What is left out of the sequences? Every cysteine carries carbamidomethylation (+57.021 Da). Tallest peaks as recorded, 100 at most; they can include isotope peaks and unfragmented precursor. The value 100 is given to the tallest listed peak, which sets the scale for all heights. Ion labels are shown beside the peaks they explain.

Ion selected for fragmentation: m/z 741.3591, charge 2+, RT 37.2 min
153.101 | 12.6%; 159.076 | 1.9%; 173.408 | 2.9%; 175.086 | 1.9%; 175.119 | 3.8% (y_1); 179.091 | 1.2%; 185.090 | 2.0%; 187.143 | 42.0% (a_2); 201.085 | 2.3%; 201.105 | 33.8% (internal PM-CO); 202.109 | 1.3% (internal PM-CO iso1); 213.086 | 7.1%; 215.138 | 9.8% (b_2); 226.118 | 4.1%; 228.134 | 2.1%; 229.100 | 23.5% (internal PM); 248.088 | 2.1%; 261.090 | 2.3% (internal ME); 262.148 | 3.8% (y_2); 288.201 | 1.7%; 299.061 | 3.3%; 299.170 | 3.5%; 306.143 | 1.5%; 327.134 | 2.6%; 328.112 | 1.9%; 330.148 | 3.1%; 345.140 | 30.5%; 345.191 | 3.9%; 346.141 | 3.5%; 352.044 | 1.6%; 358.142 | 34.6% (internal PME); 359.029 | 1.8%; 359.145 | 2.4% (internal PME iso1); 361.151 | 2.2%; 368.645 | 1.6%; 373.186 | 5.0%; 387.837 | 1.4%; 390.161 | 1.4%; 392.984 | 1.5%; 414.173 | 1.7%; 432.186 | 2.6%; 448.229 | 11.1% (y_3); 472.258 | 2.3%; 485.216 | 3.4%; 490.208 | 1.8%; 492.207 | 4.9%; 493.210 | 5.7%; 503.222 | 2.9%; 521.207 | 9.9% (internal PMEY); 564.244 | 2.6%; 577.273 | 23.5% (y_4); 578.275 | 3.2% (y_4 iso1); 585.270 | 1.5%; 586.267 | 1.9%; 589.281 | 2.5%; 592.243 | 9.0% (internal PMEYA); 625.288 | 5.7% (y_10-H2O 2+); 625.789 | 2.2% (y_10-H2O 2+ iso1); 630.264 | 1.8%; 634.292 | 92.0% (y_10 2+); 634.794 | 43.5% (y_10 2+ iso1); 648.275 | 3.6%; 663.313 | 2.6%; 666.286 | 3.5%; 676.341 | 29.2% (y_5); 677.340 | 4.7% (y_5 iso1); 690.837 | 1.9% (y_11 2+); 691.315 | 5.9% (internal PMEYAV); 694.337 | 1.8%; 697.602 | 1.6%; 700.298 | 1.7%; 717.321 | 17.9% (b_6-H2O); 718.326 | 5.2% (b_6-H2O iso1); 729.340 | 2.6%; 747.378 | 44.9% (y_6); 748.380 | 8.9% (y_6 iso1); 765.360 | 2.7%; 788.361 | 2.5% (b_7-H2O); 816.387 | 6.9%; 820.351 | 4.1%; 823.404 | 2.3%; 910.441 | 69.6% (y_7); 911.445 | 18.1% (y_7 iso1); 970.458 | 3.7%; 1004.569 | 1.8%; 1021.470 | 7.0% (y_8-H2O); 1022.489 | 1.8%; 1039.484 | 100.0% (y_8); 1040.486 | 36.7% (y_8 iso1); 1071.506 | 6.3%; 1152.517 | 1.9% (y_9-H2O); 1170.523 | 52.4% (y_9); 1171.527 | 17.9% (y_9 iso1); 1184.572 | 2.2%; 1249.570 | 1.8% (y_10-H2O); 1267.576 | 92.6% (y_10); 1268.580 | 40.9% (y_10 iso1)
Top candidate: TLPMEYAVEWSR [99%]
Modified residues: none | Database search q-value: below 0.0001 | Protein: FeS cluster assembly protein SufB (sufB, A0A0D8FY05) | Observed mass: 1480.704 Da | Stretches of unproven order: none

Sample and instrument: Derived from Ferrimicrobium acidiphilum DSM 19497. Sample conditions: strain: DSM 19497; material: cells. The protease here was trypsin. MS/MS on Orbitrap Fusion, fragmentation by HCD.